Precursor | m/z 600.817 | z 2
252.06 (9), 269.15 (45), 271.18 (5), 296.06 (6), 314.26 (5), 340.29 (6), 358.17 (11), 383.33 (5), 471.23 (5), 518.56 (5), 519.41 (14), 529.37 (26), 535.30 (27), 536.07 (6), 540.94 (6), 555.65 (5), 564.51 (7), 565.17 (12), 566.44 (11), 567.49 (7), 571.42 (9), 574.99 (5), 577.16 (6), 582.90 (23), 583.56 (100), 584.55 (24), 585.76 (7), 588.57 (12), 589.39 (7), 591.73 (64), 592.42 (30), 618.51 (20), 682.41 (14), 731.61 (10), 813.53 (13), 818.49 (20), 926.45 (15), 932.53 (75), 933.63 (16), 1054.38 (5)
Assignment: MHNSIVMIQK, probability 0.99
Modifications: none
Explained intensity: 69%
Cleavages seen: 8 of 9
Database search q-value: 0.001
Species: Saccharomyces cerevisiae
Neutral mass: 1199.619 Da
Residues whose order the peaks leave open: Q9-K10
Assigned peaks: 269.15 -> b(2), 383.33 -> b(3), 519.41 -> y(4), 535.30 -> y(9)^2, 565.17 -> b(5)-H2O, 566.44 -> b(5)-NH3, 583.56 -> b(5), 584.55 -> b(5) 13C, 591.73 -> precursor-H2O^2, 618.51 -> y(5), 682.41 -> b(6), 731.61 -> y(6), 813.53 -> b(7), 818.49 -> y(7), 926.45 -> b(8), 932.53 -> y(8), 933.63 -> y(8) 13C

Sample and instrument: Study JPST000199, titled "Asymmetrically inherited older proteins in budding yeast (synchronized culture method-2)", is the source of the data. Source species: Saccharomyces cerevisiae. Conditions of this sample: run type: fraction series; material: mother cells; time: one synchronized cell cycle from virgin G1 cells; fraction: 22. Enzyme used for proteolysis: trypsin. The instrument was LTQ Orbitrap. Fragments were measured at unit resolution, so match them within 0.5 m/z.